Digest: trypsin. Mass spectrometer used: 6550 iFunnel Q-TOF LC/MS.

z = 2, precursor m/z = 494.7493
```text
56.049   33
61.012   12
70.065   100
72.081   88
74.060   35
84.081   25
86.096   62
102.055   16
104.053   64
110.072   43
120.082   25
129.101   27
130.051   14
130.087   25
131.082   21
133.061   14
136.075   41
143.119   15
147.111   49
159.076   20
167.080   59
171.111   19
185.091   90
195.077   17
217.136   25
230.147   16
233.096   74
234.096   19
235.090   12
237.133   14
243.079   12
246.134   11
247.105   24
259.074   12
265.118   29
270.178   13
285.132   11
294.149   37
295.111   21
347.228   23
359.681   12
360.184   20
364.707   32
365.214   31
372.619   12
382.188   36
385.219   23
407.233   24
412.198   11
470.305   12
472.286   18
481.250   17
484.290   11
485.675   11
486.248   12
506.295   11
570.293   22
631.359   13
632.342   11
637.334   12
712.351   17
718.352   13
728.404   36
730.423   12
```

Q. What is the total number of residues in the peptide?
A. The peptide has 8 residues.

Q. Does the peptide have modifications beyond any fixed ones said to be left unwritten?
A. None.

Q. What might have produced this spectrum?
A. EMPFHVTK
Confidence in the match: 0.98

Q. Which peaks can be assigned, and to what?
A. immonium P = 70.065, immonium V = 72.081, immonium T = 74.060, immonium K-NH3 = 84.081, a1+ = 102.055, immonium M = 104.053, immonium H = 110.072, immonium F = 120.082, y1-H2O+ = 129.101, y1-NH3+ = 130.087, y1+ = 147.111, y2-H2O+ = 230.147, a2+ = 233.096, b2-H2O+ = 243.079, y3+ = 347.228, y6++ = 364.707, PFH internal = 382.188, y4+ = 484.290, y5+ = 631.359, y6+ = 728.404

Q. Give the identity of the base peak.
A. m/z 70.065 is assigned as immonium P, that is, the immonium ion of proline.

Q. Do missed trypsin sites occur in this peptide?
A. No site was missed.

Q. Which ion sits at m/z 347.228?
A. What appears at m/z 347.228 is y3+, namely the last 3 residues (VTK), charge 1+.